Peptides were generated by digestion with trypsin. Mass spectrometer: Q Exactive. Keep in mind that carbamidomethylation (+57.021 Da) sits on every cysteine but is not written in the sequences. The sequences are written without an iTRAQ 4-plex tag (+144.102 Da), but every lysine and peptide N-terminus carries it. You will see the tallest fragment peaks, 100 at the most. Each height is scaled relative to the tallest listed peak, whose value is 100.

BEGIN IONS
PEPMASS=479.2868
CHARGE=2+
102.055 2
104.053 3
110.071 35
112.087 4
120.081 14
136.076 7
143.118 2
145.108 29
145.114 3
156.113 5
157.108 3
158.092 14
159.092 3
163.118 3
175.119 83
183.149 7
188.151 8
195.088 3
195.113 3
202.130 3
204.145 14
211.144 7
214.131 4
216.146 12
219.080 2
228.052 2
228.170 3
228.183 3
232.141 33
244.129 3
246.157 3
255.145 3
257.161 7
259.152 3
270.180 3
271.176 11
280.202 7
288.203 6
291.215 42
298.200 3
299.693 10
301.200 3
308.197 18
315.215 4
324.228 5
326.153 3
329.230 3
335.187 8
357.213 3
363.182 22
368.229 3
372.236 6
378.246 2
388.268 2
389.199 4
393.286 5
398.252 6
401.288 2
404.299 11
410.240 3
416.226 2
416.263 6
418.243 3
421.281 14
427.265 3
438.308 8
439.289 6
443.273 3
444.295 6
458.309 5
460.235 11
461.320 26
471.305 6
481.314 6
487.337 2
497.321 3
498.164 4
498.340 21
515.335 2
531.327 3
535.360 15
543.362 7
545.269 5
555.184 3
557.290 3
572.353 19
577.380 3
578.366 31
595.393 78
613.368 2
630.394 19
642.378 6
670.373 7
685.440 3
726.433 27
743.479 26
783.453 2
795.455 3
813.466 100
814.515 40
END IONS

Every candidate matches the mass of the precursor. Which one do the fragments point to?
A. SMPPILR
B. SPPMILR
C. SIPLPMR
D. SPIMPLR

SMPPILR, candidate A. The b and y ions that match come to 13 for A, 8 for B, 4 for C and 6 for D.

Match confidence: 0.99
Fragment ions: 104.05 = immonium M, 112.09 = immonium R-17, 145.11 = whole tag, 157.11 = y1-18, 158.09 = y1-17, 175.12 = y1, 204.15 = a1, 232.14 = b1, 271.18 = y2-17, 288.20 = y2, 298.20 = y5^2, 308.20 = PPI internal, 324.23 = PIL internal, 326.15 = MPP internal, 335.19 = a2, 363.18 = b2, 401.29 = y3, 421.28 = PPIL internal, 460.24 = b3, 481.31 = y4-17, 498.34 = y4, 557.29 = b4, 578.37 = y5-17, 595.39 = y5, 642.38 = a5, 670.37 = b5, 726.43 = y6, 783.45 = b6